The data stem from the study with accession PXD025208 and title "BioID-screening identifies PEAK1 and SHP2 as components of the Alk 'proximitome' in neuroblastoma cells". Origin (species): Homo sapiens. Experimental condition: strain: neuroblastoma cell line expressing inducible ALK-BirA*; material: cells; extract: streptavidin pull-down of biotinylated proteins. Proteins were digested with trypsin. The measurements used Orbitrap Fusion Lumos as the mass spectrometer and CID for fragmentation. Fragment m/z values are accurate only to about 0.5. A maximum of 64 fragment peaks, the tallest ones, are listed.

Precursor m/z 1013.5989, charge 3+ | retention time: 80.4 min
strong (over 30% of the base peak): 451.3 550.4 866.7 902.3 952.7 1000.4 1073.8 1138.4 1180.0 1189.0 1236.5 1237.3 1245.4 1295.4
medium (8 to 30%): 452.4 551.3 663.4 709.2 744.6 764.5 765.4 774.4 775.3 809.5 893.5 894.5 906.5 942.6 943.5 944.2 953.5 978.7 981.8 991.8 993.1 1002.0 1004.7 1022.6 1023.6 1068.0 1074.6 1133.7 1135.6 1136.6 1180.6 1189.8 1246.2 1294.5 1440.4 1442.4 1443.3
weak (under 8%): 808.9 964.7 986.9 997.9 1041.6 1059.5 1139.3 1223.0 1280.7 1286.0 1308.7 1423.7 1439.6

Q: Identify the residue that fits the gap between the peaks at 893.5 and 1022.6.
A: A gap of 129.1 fits glutamate (E), residue mass 129.0.

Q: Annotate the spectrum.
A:
y1 +K(+304.21): 451.3
y2 +V: 550.4
y3 +L: 663.4
y4 +T: 764.5
y5 +E: 893.5
y6 +E: 1022.6
y7 +L: 1135.6
b3 +(+304.21)-LQK(+304.21): 978.7
b7 2+: 709.2
b8 2+ +A: 744.6
b9 2+ +E: 808.9
b10 2+ +D: 866.7
b11 2+ +A: 902.3
b12 2+ +T: 952.7
b14 2+ +LE: 1073.8
b15 2+ +E: 1138.4
b16 2+ +T: 1189.0
b17 2+ +L: 1245.4
b12-H2O 2+: 943.5
y1 13C: 452.4
y2 13C: 551.3
y4 13C: 765.4
y5 13C: 894.5
y6 13C: 1023.6
y7 13C: 1136.6

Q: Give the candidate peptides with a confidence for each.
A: (+304.21)-LQK(+304.21)PVEIAEDATLEETLVK(+304.21), 99%

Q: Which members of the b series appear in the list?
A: b3, b7, b8, b9, b10, b11, b12, b14, b15, b16 and b17.

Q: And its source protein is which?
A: PIN2/TERF1-interacting telomerase inhibitor 1 (PINX1, Q96BK5), residues 302 to 320.